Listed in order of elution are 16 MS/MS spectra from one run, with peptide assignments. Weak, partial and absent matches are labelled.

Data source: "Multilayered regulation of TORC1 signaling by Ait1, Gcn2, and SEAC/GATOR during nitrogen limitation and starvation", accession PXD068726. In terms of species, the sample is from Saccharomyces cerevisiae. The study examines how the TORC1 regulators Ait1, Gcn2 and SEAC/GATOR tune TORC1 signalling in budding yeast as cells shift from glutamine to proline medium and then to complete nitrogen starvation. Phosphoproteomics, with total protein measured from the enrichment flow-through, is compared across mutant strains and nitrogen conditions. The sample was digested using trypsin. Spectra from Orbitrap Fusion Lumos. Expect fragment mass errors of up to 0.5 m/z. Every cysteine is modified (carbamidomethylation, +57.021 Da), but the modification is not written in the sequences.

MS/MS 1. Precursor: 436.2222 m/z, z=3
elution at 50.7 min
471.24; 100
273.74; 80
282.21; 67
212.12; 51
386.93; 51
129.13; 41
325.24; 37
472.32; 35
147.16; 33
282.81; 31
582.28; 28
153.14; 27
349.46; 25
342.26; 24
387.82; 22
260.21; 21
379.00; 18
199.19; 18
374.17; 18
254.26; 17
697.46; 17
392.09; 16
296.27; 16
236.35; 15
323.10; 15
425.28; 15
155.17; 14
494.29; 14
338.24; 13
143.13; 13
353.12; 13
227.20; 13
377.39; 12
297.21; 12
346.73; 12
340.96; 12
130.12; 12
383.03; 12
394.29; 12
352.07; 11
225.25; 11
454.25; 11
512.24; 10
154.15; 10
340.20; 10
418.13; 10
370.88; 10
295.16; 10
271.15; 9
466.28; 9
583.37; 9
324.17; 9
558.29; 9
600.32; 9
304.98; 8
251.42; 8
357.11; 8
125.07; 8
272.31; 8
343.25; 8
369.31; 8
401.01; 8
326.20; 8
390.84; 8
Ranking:
  KAAAST(ph)PEPNLK (0.60)
  KAAAS(ph)TPEPNLK (0.40)
The site of the modification is ambiguous.
Organism: Saccharomyces cerevisiae
Fragment assignments (top candidate): 129.13 = y1-H2O; 147.16 = y1; 260.21 = y2; 271.15 = b3; 325.24 = b4-NH3; 342.26 = b4; 349.46 = y6 2+; 374.17 = y3; 390.84 = y7-H3PO4 2+; 454.25 = y4-NH3; 471.24 = y4; 472.32 = y4 isotope; 600.32 = y5; 697.46 = y6

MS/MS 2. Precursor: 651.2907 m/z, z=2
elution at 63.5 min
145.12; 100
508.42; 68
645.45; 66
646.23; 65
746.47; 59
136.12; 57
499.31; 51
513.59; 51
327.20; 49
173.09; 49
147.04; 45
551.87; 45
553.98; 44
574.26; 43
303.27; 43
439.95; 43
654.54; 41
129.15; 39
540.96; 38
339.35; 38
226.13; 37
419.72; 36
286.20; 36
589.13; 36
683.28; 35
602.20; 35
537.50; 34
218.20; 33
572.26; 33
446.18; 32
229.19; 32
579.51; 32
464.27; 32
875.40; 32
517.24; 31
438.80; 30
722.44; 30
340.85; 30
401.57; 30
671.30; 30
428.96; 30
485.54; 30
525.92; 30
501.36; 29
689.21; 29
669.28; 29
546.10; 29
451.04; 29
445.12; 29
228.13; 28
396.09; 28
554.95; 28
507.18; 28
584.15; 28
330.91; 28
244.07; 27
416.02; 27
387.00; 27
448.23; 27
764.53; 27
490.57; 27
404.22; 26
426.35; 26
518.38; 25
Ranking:
  TAS(ph)SETAENIAK (0.55)
  TASS(ph)ETAENIAK (0.40)
The site of the modification is ambiguous.
Organism: Saccharomyces cerevisiae
Fragment assignments (top candidate): 129.15 = y1-H2O; 145.12 = a2; 147.04 = y1; 173.09 = b2; 218.20 = y2; 445.12 = y4; 574.26 = y5; 602.20 = precursor-H3PO4 2+; 645.45 = y6; 746.47 = y7; 875.40 = y8

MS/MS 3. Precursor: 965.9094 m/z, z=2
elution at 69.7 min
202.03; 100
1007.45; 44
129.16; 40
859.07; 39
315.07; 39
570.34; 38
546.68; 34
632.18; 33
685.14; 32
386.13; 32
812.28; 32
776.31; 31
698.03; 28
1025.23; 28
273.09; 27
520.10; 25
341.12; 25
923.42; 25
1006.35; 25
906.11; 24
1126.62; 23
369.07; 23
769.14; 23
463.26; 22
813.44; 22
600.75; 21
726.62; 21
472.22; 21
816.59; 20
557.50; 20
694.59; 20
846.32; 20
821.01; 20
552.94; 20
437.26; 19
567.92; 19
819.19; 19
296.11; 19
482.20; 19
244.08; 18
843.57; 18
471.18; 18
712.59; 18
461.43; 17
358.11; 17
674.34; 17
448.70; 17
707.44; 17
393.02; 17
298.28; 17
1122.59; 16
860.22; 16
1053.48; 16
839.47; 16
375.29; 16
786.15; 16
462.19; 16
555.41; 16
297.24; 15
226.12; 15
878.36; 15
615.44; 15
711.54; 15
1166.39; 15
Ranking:
  SNIALAHSET(ph)PTS(ph)SNNK (0.25)
  SNIALAHSETPT(ph)S(ph)SNNK (0.25)
  SNIALAHSET(ph)PT(ph)SSNNK (0.15)
  SNIALAHSETPT(ph)SS(ph)NNK (0.10)
The site of the modification is ambiguous.
Fragment assignments (top candidate): 129.16 = y1-H2O; 202.03 = b2; 244.08 = y2-NH3; 315.07 = b3; 358.11 = y3-NH3 or a4; 369.07 = b4-NH3; 375.29 = y3; 386.13 = b4; 462.19 = y4; 471.18 = a5; 482.20 = b5-NH3; 570.34 = b6; 632.18 = y6-H3PO4 or y11-H3PO4 2+; 707.44 = b7; 776.31 = b8-H2O; 923.42 = b9

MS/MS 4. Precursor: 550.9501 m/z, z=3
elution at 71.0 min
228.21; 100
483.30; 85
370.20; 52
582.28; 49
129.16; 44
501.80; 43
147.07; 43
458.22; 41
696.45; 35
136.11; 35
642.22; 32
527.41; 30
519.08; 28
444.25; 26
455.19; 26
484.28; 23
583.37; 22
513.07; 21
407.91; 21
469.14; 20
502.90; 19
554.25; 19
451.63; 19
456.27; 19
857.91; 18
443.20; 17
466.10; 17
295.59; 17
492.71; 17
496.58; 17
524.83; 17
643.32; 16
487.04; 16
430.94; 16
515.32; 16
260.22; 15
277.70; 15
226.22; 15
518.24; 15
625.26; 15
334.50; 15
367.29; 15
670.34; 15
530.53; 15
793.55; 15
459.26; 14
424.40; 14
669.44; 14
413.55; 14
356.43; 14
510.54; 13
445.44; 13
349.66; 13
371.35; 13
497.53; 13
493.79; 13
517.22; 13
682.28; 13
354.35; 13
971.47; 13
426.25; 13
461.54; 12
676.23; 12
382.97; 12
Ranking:
  VRNIVNNTDS(ph)PTLK (0.95)
Intensity explained: 40%; Bond coverage: 7 of 13; Organism: Saccharomyces cerevisiae
Fragment assignments: 147.07 = y1; 228.21 = a2; 260.22 = y2; 370.20 = b3; 371.35 = b3 isotope; 458.22 = y4; 459.26 = y4 isotope; 483.30 = b4; 484.28 = b4 isotope; 582.28 = b5; 583.37 = b5 isotope; 625.26 = y5; 642.22 = y6-H3PO4; 643.32 = y6-H3PO4 isotope; 696.45 = b12 2+ or b6; 971.47 = y9-H3PO4

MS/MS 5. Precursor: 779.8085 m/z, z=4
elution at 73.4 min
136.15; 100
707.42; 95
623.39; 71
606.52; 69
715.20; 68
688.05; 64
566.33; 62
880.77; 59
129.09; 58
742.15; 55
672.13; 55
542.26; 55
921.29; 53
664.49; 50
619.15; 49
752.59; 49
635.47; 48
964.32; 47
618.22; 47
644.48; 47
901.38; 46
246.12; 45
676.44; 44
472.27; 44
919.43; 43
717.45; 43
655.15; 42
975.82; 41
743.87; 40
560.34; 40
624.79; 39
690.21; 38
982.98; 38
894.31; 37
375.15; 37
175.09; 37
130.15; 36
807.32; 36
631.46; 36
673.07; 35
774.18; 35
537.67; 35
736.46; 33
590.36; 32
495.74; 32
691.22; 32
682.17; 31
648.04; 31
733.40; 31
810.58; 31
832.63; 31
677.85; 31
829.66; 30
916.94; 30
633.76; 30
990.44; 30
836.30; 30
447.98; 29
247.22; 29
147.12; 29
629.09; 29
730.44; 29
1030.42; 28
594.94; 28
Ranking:
  KCSPSFEQYDNDDT(ph)EDDAGEDKDEVK (0.95)
Intensity explained: 21%; Bond coverage: 11 of 25; Organism: Saccharomyces cerevisiae
Fragment assignments: 129.09 = y1-H2O; 136.15 = imm Y; 147.12 = y1; 246.12 = y2; 375.15 = y3; 618.22 = y5; 733.40 = y6; 736.46 = b12 2+; 836.30 = b7; 880.77 = y15 2+; 919.43 = y8; 964.32 = b8; 990.44 = y9

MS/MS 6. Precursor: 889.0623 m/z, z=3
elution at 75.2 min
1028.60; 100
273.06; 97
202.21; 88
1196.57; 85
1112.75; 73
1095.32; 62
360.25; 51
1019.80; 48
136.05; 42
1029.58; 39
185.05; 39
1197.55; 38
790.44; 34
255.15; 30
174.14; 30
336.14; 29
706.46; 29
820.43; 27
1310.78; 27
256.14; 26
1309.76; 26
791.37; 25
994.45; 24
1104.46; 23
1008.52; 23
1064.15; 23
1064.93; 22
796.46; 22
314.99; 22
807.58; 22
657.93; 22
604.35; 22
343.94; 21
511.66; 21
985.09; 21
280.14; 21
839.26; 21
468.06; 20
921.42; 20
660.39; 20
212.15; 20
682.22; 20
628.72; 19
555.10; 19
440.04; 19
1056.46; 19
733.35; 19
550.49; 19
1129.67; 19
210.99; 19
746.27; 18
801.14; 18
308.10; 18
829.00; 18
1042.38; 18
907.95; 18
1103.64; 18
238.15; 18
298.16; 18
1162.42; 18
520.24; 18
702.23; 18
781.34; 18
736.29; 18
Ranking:
  NSAAPAS(ph)PLSNEHITSSTNSGSDANR (0.65)
  NSAAPASPLS(ph)NEHITSSTNSGSDANR (0.30)
The site of the modification is ambiguous.
Organism: Saccharomyces cerevisiae
Fragment assignments (top candidate): 174.14 = a2; 185.05 = b2-NH3; 202.21 = b2; 238.15 = y4 2+; 255.15 = b3-H2O; 273.06 = b3; 360.25 = y3; 706.46 = y7; 820.43 = y8; 921.42 = y9; 994.45 = y19 2+; 1008.52 = y10; 1028.60 = y20-H3PO4 2+; 1064.15 = y21-H3PO4 2+; 1095.32 = y11; 1112.75 = y22-H3PO4 2+ or y21 2+; 1196.57 = y12; 1197.55 = y12 isotope; 1309.76 = y13; 1310.78 = y13 isotope

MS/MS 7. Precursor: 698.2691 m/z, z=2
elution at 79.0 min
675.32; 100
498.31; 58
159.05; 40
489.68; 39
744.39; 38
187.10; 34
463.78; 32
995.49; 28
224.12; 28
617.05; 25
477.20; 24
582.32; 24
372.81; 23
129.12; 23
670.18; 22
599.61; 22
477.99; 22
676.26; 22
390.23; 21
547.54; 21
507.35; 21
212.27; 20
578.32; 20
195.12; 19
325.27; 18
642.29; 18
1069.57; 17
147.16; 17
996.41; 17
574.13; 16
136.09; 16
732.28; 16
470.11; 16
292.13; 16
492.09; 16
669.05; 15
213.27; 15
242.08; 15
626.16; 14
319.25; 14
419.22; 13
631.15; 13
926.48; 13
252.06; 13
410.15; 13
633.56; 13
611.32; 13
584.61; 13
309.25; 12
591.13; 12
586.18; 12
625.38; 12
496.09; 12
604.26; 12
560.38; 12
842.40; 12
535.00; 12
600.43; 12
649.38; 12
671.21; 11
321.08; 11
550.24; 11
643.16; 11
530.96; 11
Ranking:
  DAS(ph)SLS(ph)PTSAGSR (0.60)
  DASS(ph)LS(ph)PTSAGSR (0.35)
The site of the modification is ambiguous.
Organism: Saccharomyces cerevisiae
Fragment assignments (top candidate): 159.05 = a2; 187.10 = b2; 319.25 = y3; 390.23 = y4; 477.20 = y5; 578.32 = y6; 649.38 = precursor-H3PO4 2+; 675.32 = y7; 676.26 = y7 isotope; 744.39 = y8-H3PO4; 842.40 = y8

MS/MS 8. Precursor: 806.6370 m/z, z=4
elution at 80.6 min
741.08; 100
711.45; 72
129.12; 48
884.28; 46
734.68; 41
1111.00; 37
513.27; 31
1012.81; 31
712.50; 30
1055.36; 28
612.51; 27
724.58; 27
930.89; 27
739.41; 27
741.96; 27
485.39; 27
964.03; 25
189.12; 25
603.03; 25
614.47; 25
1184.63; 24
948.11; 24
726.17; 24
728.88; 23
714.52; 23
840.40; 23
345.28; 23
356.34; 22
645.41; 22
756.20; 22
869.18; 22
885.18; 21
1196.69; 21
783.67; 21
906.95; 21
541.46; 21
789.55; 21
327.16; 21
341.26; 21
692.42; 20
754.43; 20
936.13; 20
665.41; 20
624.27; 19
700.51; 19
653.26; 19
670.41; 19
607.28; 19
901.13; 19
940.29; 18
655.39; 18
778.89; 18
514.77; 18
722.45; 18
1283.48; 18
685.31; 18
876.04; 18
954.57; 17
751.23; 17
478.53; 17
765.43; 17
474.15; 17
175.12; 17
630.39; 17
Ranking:
  TSNSDGSSTS(ph)PVEKPITGDVETNEPTKPIR (0.40)
  TSNS(ph)DGSSTSPVEKPITGDVETNEPTKPIR (0.20)
  TSNSDGS(ph)STSPVEKPITGDVETNEPTKPIR (0.15)
  TSNSDGSS(ph)TSPVEKPITGDVETNEPTKPIR (0.15)
The site of the modification is ambiguous.
Organism: Saccharomyces cerevisiae
Fragment assignments (top candidate): 175.12 = y1; 189.12 = b2; 356.34 = y6 2+; 513.27 = y4; 614.47 = y5; 711.45 = y6; 712.50 = y6 isotope; 741.08 = y20 3+; 778.89 = y14 2+; 840.40 = y7; 876.04 = b17-H2O 2+; 884.28 = y16 2+; 948.11 = y17 2+; 954.57 = y8; 1012.81 = y18 2+ or y28 3+; 1111.00 = y20 2+; 1184.63 = y10

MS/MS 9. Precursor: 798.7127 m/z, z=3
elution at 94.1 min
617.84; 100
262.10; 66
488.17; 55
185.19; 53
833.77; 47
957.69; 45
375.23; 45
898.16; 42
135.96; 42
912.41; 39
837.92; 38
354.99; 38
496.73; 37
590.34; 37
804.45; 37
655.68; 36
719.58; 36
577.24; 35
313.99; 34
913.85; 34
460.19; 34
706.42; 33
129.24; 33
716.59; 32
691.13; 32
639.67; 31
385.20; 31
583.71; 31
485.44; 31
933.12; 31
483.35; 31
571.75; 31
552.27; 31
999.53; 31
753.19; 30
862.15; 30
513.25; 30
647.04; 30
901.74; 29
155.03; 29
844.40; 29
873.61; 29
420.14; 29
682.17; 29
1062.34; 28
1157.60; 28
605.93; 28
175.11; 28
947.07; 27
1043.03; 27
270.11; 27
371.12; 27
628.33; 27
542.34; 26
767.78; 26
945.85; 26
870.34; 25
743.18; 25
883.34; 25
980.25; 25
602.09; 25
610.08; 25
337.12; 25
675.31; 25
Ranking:
  M(ox)NLLPST(ph)PSSISSAGSPNTAHTK (0.20)
  M(ox)NLLPSTPSS(ph)ISSAGSPNTAHTK (0.15)
  M(ox)NLLPSTPSSISSAGS(ph)PNTAHTK (0.15)
  M(ox)NLLPSTPS(ph)SISSAGSPNTAHTK (0.10)
The site of the modification is ambiguous.
Fragment assignments (top candidate): 262.10 = b2; 375.23 = b3; 385.20 = y3; 488.17 = b4; 706.42 = b13 2+; 862.15 = y17 2+; 870.34 = b18-H3PO4 2+; 912.41 = y9; 1157.60 = y12

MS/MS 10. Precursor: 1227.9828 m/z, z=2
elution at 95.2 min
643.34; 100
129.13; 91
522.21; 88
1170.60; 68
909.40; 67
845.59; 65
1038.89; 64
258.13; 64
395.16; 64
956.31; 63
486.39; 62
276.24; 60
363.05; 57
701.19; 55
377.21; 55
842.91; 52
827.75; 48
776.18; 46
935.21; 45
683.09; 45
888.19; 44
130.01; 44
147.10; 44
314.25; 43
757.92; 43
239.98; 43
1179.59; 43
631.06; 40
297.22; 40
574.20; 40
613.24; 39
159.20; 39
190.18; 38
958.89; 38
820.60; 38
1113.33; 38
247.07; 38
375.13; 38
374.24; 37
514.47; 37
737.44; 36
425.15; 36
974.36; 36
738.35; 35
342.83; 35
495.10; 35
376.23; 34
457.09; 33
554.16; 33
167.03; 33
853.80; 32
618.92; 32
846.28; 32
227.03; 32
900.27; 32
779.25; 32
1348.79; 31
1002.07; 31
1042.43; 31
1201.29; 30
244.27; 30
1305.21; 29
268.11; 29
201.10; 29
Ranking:
  EQHHEDSEEEDS(ph)WSQFVEK (0.75)
  EQHHEDS(ph)EEEDSWSQFVEK (0.15)
  EQHHEDSEEEDSWS(ph)QFVEK (0.10)
The site of the modification is ambiguous.
Organism: Saccharomyces cerevisiae
Fragment assignments (top candidate): 129.13 = y1-H2O; 147.10 = y1; 159.20 = imm W; 258.13 = b2; 276.24 = y2; 375.13 = y3; 377.21 = b3-H2O; 395.16 = b3; 522.21 = y4; 643.34 = b5-H2O; 737.44 = y6; 776.18 = b6; 846.28 = b7-NH3; 974.36 = b8-H2O

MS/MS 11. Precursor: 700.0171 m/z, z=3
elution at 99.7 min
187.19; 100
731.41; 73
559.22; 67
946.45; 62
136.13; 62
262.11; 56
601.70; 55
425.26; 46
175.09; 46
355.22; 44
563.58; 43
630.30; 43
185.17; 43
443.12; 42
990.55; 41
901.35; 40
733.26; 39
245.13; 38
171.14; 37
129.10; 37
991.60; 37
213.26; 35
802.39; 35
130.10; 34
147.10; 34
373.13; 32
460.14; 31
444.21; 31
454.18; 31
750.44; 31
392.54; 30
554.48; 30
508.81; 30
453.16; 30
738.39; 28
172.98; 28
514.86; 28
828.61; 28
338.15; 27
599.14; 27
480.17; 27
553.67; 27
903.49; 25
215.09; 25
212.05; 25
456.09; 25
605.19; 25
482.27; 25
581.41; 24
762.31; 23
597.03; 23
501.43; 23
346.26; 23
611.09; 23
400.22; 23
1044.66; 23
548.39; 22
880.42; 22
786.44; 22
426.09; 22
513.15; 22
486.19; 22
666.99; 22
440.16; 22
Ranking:
  VATTAVSPS(ph)TISTATAVNNGR (0.35)
  VATTAVS(ph)PSTISTATAVNNGR (0.30)
  VATTAVSPST(ph)ISTATAVNNGR (0.20)
The site of the modification is ambiguous.
Organism: Saccharomyces cerevisiae
Fragment assignments (top candidate): 171.14 = b2; 175.09 = y1; 215.09 = y2-NH3; 346.26 = y3; 355.22 = b4-H2O; 373.13 = b4; 460.14 = y4; 559.22 = y5; 630.30 = y6 or b7; 731.41 = y7; 802.39 = y8; 903.49 = y9; 990.55 = y10

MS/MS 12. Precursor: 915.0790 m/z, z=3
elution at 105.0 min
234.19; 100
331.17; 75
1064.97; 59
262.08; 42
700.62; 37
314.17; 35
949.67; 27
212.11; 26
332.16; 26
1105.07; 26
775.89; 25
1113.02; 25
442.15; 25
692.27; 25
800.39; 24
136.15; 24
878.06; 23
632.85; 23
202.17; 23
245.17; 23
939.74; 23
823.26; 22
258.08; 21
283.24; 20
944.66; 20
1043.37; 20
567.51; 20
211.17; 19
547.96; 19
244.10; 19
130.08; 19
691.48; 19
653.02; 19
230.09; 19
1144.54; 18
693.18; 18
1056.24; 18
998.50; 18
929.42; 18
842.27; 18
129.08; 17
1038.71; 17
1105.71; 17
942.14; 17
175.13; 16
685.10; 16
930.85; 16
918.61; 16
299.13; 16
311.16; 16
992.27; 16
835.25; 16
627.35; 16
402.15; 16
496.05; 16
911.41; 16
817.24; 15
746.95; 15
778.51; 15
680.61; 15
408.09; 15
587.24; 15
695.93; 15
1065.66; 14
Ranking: none found

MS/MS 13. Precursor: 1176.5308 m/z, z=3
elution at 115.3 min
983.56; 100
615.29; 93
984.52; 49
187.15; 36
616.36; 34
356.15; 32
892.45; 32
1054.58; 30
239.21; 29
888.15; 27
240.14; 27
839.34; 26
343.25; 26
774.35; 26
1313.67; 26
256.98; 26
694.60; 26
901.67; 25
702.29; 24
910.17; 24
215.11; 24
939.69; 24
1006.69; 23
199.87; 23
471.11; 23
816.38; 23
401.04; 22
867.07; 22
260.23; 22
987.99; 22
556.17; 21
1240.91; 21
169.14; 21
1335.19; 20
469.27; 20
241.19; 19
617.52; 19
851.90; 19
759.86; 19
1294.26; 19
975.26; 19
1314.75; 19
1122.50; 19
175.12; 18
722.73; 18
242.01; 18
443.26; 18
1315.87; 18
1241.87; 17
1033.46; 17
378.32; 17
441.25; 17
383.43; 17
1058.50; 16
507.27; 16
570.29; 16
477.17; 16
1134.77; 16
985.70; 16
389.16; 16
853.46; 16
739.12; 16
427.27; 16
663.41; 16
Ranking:
  DVQKPS(ph)DGPSATAS(ph)ENEQAAASTAAPALSPEEIK (0.20)
  DVQKPSDGPS(ph)ATAS(ph)ENEQAAASTAAPALSPEEIK (0.15)
  DVQKPS(ph)DGPS(ph)ATASENEQAAASTAAPALSPEEIK (0.15)
  DVQKPS(ph)DGPSAT(ph)ASENEQAAASTAAPALSPEEIK (0.15)
The site of the modification is ambiguous.
Fragment assignments (top candidate): 187.15 = a2; 215.11 = b2; 260.23 = y2; 343.25 = b3; 389.16 = y3; 443.26 = a4; 471.11 = b4; 615.29 = y5; 616.36 = y5 isotope; 702.29 = y6 or b14-H3PO4 2+; 892.45 = y18 2+; 983.56 = y9; 984.52 = y9 isotope; 987.99 = b19-H3PO4 2+; 1054.58 = y10; 1134.77 = y23-H3PO4 2+; 1313.67 = y13; 1314.75 = y13 isotope

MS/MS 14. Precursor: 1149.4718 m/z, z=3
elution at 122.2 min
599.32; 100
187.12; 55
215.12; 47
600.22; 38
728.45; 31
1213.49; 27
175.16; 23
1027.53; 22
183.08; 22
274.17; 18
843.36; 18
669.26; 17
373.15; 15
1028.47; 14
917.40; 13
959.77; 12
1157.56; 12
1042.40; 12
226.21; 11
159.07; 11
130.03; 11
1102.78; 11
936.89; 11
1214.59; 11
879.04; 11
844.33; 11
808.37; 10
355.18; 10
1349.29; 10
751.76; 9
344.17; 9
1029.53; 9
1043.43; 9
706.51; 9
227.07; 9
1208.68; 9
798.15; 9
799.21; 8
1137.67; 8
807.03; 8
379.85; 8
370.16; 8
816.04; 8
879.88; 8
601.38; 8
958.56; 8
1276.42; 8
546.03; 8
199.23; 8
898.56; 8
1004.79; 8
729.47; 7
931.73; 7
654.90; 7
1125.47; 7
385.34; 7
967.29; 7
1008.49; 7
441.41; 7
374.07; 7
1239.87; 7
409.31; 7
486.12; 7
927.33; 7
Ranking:
  TLEPIPKEENAEEDDES(ph)EWS(ph)DDEPEVVR (0.98)
Intensity explained: 55%; Bond coverage: 11 of 27; Organism: Saccharomyces cerevisiae
Fragment assignments: 159.07 = imm W; 175.16 = y1; 187.12 = a2; 215.12 = b2; 274.17 = y2; 344.17 = b3; 355.18 = y3-H2O; 373.15 = y3; 441.41 = b4; 599.32 = y5; 600.22 = y5 isotope; 728.45 = y6; 729.47 = y6 isotope; 843.36 = y7; 844.33 = y7 isotope; 958.56 = y8; 1027.53 = y9-H3PO4; 1028.47 = y9-H3PO4 isotope; 1125.47 = y9; 1213.49 = y10-H3PO4; 1214.59 = y10-H3PO4 isotope

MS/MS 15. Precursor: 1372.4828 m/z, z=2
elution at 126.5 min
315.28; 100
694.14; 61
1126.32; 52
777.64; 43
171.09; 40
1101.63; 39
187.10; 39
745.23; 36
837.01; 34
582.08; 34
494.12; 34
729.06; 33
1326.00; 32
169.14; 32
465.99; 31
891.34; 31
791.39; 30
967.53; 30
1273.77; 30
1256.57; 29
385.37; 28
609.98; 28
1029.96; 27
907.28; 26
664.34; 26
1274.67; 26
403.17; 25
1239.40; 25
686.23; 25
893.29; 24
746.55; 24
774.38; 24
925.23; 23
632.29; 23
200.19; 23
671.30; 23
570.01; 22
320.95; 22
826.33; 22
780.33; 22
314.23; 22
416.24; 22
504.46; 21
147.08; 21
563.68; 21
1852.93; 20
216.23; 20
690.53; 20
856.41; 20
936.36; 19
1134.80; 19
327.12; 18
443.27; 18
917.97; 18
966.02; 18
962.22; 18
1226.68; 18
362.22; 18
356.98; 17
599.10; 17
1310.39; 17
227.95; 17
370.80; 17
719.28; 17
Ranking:
  DMDADDS(ph)S(ph)DDEDGDLNELESTPAK (0.90)
Intensity explained: 22%; Bond coverage: 8 of 23; Organism: Saccharomyces cerevisiae
Fragment assignments: 147.08 = y1; 200.19 = y2-H2O; 315.28 = y3; 362.22 = b3; 416.24 = y4; 632.29 = y6; 745.23 = y7; 856.41 = y8-H2O; 1101.63 = y10; 1256.57 = y12-NH3; 1273.77 = y12; 1274.67 = y12 isotope

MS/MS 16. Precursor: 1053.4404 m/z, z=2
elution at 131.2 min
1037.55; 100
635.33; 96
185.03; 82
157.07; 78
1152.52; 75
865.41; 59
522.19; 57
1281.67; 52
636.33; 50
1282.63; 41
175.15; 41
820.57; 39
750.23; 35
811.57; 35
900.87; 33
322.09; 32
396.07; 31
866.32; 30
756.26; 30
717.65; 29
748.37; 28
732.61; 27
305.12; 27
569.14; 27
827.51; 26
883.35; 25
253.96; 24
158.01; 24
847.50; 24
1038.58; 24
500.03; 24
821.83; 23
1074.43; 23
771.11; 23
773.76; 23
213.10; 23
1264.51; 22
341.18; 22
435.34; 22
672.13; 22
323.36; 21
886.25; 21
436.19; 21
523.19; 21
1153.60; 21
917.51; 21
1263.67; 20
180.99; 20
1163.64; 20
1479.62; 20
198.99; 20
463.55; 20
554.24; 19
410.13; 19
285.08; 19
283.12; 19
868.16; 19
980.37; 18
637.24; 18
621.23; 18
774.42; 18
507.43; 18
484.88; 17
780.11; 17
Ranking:
  ALENTS(ph)EEDGDDDLSLFR (0.55)
  ALENT(ph)SEEDGDDDLSLFR (0.45)
The site of the modification is ambiguous.
Organism: Saccharomyces cerevisiae
Fragment assignments (top candidate): 157.07 = a2 or y1-H2O; 175.15 = y1; 185.03 = b2; 305.12 = y2-NH3; 322.09 = y2; 410.13 = b4-H2O; 435.34 = y3; 522.19 = y4; 523.19 = y4 isotope; 635.33 = y5; 636.33 = y5 isotope; 750.23 = y6; 865.41 = y7; 866.32 = y7 isotope; 980.37 = y8; 1037.55 = y9; 1038.58 = y9 isotope; 1152.52 = y10; 1153.60 = y10 isotope; 1264.51 = y11-NH3; 1281.67 = y11; 1282.63 = y11 isotope; 1479.62 = y13-H3PO4